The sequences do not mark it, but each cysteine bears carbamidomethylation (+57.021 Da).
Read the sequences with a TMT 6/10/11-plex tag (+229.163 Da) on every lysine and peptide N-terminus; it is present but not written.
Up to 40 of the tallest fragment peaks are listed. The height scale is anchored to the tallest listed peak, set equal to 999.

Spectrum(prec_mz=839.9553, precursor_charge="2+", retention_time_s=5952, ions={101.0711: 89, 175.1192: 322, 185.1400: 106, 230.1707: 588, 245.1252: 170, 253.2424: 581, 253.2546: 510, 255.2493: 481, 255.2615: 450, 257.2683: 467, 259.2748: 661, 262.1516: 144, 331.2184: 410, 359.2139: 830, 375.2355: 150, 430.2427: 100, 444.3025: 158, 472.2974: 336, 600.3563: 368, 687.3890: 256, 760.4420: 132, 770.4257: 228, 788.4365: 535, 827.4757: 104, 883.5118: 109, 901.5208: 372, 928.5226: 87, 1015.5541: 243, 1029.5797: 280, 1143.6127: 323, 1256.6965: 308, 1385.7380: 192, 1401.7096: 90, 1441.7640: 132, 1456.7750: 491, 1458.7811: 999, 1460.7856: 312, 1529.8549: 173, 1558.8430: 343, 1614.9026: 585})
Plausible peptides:
#1 EIQSTLQQM[Oxidation]ISR	99%
Modifications: oxidation on M9
Chemical formula: C67[13C]4H124N19[15N]O24S
Calculated mass: 1677.8923 Da
Mass error: +2.3 ppm
Share of listed intensity explained: 50%
Bonds covered: 10 of 11
Protein: Vitellogenin (MGAL_10B083961, A0A8B6F3S5)
Observed mass: 1677.896 Da
Interpreted peaks: 175.1192 -> y1, 262.1516 -> y2, 375.2355 -> y3, 359.2139 -> b1, 472.2974 -> b2, 600.3563 -> b3, 687.3890 -> b4, 788.4365 -> b5, 901.5208 -> b6, 1029.5797 -> b7, 245.1252 -> y2-NH3, 827.4757 -> y7-CH4SO, 928.5226 -> y8-CH4SO, 1015.5541 -> y9-CH4SO, 1143.6127 -> y10-CH4SO, 1256.6965 -> y11-CH4SO, 770.4257 -> b5-H2O, 883.5118 -> b6-H2O, 331.2184 -> a1, 444.3025 -> a2, 760.4420 -> a5, 101.0711 -> imm Q, 230.1707 -> cleaved tag

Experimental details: The sample was prepared from Mytilus galloprovincialis. Recorded for this sample: material: oocytes; multiplexed conditions: seawater control, DMSO 1.5 M, ethylene glycol 1.5 M, each cryoprotectant with flash freezing or monitored slow freezing; fraction: 6. Protease used: trypsin. MS/MS acquired on LTQ Orbitrap Elite.